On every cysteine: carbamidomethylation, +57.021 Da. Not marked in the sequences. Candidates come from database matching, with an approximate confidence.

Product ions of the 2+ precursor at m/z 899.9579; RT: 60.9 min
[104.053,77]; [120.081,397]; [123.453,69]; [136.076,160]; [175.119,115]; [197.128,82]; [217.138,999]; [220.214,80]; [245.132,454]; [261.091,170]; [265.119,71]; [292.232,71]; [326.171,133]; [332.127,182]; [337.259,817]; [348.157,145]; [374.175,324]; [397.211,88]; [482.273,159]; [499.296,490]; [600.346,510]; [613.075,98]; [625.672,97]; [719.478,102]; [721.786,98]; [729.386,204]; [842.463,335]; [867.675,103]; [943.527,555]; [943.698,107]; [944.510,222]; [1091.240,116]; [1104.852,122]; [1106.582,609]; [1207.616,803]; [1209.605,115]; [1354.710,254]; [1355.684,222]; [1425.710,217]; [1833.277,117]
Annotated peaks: 175.119 y1 +R; 499.296 y4 +PIN; 600.346 y5 +T; 729.386 y6 +E; 842.463 y7 +L; 943.527 y8 +T; 1106.582 y9 +Y; 1207.616 y10 +T; 1354.710 y11 +F; 1425.710 y12 +A; 245.132 b2 +LM; 374.175 b3 +E; 482.273 y4-NH3; 217.138 a2; 261.091 int. ME; 265.119 int. TY; 332.127 int. MEA; 348.157 int. EAF; 104.053 immonium M; 120.081 immonium F; 136.076 immonium Y
Leading candidate: LMEAFTYTLETPINR, confident, 99%
Mods: none
Formula: C81H127N19O25S
Monoisotopic mass: 1797.8971 Da
Precursor error: +2.3 ppm
Bond coverage: 11 of 14
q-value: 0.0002
Protein match: Dentilisin component prcA like protein (prcA, S5ZVT0)
Residues: 398-412

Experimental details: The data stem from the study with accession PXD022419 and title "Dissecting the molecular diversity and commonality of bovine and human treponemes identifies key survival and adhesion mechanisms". The sample: organism: Treponema pedis; material: cell pellet. The digest was prepared with trypsin. Run on Q Exactive.